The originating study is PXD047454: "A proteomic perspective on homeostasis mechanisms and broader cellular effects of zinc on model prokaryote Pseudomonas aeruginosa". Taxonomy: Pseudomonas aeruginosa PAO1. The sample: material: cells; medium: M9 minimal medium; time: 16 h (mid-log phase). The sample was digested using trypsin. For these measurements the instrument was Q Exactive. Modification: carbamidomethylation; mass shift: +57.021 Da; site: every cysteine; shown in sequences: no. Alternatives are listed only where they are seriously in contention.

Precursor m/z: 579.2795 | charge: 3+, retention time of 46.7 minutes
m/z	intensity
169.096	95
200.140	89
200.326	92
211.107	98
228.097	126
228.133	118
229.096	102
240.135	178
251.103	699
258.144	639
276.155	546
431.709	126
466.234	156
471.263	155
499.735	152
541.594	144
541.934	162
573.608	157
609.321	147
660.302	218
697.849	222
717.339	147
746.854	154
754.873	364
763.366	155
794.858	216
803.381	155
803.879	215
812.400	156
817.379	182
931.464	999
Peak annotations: y2 +EK 276.155 | y5 +GYI 609.321 | y11++ 697.849 | y12++ +N 754.873 | y13+++ +N 541.594 | b2 +(+42.01)-AN 228.097 | b8++ 499.735 | y2-H2O 258.144 | y13-NH3++ 803.381 | precursor-NH3+++ 573.608 | y13-NH3++ isotope 803.879
Call: (+42.01)-ANNEQKRDEGYIEK 0.90
Mods: acetylation on the N-terminus
Theoretical neutral mass: 1734.8173 Da
Precursor error: -0.4 ppm
Bonds covered: 6 of 13
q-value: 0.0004
Source protein: Small ribosomal subunit protein uS5 (rpsE, Q9HWF2)
Measured neutral mass: 1734.817 Da
Order taken from the database: E4-D8, G10-I12, E13-K14